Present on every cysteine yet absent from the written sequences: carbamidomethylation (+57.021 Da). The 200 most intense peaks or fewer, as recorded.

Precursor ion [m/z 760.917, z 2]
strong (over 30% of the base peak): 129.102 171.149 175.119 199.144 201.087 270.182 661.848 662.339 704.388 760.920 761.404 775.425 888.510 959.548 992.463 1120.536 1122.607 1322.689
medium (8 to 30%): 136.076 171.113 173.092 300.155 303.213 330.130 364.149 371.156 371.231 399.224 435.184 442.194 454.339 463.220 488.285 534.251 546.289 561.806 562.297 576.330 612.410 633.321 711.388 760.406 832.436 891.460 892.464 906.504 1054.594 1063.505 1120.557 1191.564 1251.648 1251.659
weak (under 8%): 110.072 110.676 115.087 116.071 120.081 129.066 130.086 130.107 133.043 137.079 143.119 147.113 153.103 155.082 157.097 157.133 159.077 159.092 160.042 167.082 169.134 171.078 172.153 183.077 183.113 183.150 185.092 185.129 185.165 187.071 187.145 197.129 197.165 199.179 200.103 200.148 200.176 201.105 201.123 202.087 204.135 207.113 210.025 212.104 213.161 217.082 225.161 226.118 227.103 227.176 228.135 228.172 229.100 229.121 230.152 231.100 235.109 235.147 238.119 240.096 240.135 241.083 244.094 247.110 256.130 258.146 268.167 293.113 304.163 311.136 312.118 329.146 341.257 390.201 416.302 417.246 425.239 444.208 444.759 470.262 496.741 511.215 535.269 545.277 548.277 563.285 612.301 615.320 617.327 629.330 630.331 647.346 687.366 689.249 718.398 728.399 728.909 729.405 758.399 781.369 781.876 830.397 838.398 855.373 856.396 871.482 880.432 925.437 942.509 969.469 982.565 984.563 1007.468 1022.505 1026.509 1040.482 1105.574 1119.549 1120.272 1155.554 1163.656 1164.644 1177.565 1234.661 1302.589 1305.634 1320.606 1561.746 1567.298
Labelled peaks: 175.119 = y1+, 303.213 = y2+, 416.302 = y3+, 576.330 = y4+, 704.388 = y5+, 775.425 = y6+, 888.510 = y7+, 444.759 = y7++, 959.548 = y8+, 1122.607 = y9+, 561.806 = y9++, 1251.648 = y10+, 1322.689 = y11+, 661.848 = y11++, 711.388 = y12++, 199.144 = b2+, 270.182 = b3+, 399.224 = b4+, 633.321 = b6+, 687.366 = y5-NH3+, 758.399 = y6-NH3+, 871.482 = y7-NH3+, 1105.574 = y9-NH3+, 617.327 = y10-H2O++, 615.320 = b6-H2O+, 728.399 = b7-H2O+, 171.149 = a2+, 371.231 = a4+, 760.920 = precursor++, 143.119 = internal-VA-CO, 157.133 = internal-AI-CO, 171.113 = internal-VA, 173.092 = internal-AE-CO, 183.077 = internal-AE-H2O, 185.129 = internal-AI, 200.103 = internal-AQ, 201.087 = internal-AE, 207.113 = internal-YA-CO, 235.109 = internal-YA, 293.113 = internal-EY, 300.155 = internal-VAE, 364.149 = internal-AEY, 463.220 = internal-VAEY, 133.043 = Imm-C(cam), 136.076 = Imm-Y, 137.079 = Imm-Y iso1, 172.153 = a2+ iso1, 200.148 = b2+ iso1
Putative peptide: VVAEYAIAQCLKR (almost certain, 99%)
Calculated monoisotopic mass: 1519.8181 Da
Explained intensity: 55%
Termini: one end was not made by the enzyme
Residues whose order the peaks leave open: none

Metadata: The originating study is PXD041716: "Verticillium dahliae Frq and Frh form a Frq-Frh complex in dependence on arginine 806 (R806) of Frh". The sample analysed here came from Verticillium dahliae JR2. The sample: strain: JR2; material: mycelium; medium: simulated xylem medium; time: 2 days; extract: GFP pull-down eluate. The sample was digested using trypsin. Data were collected on Q Exactive HF. Peaks come from MaxQuant's processed lists, in which most multiply charged fragments are given as 1+.